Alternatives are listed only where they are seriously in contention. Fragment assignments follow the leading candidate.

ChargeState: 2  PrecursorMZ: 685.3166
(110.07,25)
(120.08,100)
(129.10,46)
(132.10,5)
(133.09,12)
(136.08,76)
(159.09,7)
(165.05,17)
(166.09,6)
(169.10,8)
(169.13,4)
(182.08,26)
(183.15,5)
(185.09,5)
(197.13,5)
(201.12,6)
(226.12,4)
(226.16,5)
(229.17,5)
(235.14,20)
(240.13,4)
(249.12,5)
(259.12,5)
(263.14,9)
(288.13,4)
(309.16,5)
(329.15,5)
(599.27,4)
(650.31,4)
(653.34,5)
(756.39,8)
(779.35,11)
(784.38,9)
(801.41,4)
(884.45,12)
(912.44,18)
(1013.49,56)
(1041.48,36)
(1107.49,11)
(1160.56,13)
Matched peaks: 120.08 imm(F); 136.08 imm(Y); 182.08 y1; 235.14 a2; 263.14 b2; 329.15 y2; 653.34 b5; 756.39 a6; 784.38 b6; 884.45 a7; 912.44 b7; 1013.49 a8; 1041.48 b8; 1107.49 y8
Rank 1: YVFRSMQEFY
Probability correct: 99%
Precursor mass error: +1.0 ppm; Source protein: Adenosine deaminase 2 (ADA2, Q9NZK5); Residues: 227-236; Organism: Homo sapiens; Observed mass: 1368.619 Da

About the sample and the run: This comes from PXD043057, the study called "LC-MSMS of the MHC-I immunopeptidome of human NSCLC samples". Species sampled: Homo sapiens. Recorded for this sample: material: lung tumor tissue; clinical group: non-small cell lung carcinoma; extract: MHC class I immunoprecipitation (W6/32), eluted peptides. Enzyme field: none; sample not digested. MS used: orbitrap.